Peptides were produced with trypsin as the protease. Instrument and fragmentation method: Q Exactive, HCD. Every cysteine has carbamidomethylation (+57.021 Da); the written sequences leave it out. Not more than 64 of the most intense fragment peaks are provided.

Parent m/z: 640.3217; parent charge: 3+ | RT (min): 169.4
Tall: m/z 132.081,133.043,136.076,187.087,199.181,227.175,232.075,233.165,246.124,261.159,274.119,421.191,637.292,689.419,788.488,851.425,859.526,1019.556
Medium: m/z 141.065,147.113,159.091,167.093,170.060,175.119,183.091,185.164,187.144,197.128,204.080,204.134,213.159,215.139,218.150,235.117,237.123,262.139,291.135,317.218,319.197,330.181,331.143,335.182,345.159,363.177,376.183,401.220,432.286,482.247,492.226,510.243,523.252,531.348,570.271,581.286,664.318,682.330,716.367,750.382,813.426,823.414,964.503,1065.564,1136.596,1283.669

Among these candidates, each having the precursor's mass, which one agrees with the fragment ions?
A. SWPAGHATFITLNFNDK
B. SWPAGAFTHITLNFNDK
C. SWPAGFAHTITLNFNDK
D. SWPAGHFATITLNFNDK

D. Matched fragment ions of the b and y series: 11 for A, 11 for B, 11 for C and 13 for D.

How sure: confident
What each peak is: 147.113 -> y1 | 159.091 -> imm(W) | 246.124 -> a2 | 262.139 -> y2 | 274.119 -> b2 | 363.177 -> internal-PAGH | 376.183 -> y3 | 510.243 -> internal-PAGHF | 523.252 -> y4 | 581.286 -> internal-PAGHFA | 637.292 -> y5 | 750.382 -> y6 | 823.414 -> y15 2+ | 851.425 -> y7 | 964.503 -> y8 | 1065.564 -> y9 | 1136.596 -> y10 | 1283.669 -> y11
Likely interfering peptide: FLCAVGTVLTAK, charge 2, m/z 640.36; its peaks: 218.150 -> y2 | 261.159 -> b2 | 319.197 -> y3 | 421.191 -> b3 | 492.226 -> b4 | 531.348 -> y5 | 689.419 -> y7 | 788.488 -> y8 | 859.526 -> y9 | 1019.556 -> y10